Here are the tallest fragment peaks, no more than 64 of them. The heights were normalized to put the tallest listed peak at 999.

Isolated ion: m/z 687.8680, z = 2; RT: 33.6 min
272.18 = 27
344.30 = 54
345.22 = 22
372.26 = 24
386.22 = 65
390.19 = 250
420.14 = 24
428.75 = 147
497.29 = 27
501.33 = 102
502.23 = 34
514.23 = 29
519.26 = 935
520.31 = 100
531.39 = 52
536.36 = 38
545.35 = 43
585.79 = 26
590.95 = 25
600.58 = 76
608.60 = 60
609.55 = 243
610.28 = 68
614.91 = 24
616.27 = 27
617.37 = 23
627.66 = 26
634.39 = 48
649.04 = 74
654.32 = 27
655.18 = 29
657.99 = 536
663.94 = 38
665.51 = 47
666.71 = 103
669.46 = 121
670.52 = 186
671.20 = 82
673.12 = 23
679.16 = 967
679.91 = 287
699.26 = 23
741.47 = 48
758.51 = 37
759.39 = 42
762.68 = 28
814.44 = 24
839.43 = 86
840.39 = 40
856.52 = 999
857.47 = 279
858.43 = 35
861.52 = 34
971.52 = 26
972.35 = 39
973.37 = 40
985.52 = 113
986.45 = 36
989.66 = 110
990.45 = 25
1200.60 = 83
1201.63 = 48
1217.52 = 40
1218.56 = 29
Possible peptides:
- (tmt)-RQVQDESQR	high
Chemical formula: C52[13C]4H96N19[15N]O20
Monoisotopic mass: 1373.7214 Da
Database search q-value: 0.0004
Order not shown by the fragments: V3-Q4, S7-Q8
Matched peaks: 372.26 y3-H2O; 386.22 b1; 390.19 y3; 428.75 b5++; 497.29 b2-NH3; 501.33 y4-H2O; 514.23 b2; 519.26 y4; 520.31 y4 13C; 616.27 y5-H2O; 634.39 y5; 679.16 p-H2O++; 741.47 b4; 839.43 b5-NH3; 840.39 b5-NH3 13C; 856.52 b5; 857.47 b5 13C; 861.52 y7; 971.52 y8-H2O; 972.35 y8-NH3; 985.52 b6; 986.45 b6 13C; 989.66 y8; 1200.60 b8; 1201.63 b8 13C

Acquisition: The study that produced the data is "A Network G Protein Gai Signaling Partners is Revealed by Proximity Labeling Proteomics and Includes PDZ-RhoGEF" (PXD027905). The specimen is from Homo sapiens. The proteins had been digested by trypsin. The instrument in this experiment was Orbitrap Fusion; ions were fragmented by CID. Fragments were measured at unit resolution, so match them within 0.5 m/z.